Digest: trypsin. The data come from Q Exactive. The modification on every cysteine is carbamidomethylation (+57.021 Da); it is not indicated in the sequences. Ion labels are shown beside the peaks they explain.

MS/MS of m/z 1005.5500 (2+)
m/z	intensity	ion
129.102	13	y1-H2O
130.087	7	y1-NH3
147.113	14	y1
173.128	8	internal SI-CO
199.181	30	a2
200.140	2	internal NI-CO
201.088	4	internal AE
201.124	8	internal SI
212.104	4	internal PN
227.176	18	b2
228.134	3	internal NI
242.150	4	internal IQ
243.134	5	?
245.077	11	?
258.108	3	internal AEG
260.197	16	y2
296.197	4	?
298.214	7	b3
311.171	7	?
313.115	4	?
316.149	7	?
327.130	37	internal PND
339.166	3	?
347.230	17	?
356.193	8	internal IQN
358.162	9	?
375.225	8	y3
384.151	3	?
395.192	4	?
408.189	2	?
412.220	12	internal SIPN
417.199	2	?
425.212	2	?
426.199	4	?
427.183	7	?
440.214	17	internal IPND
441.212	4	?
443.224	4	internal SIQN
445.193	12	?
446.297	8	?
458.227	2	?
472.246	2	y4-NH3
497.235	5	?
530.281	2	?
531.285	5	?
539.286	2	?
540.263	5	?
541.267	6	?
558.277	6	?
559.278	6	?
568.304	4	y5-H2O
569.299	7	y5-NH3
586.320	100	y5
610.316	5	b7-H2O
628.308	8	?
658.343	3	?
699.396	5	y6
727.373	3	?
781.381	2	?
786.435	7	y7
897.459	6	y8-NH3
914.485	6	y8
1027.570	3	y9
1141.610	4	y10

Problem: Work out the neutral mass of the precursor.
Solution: 2009.085 Da [(m/z − 1.00728) × 2].

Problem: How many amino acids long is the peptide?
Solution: It contains 19 residues.

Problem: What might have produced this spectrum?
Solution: IIAEGGSIQNIQSIPNDIK
Estimated confidence: confident, 99%

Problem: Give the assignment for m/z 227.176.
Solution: Ion: b2. m/z: 227.176. Corresponds to the first 2 residues (II), charge 1+.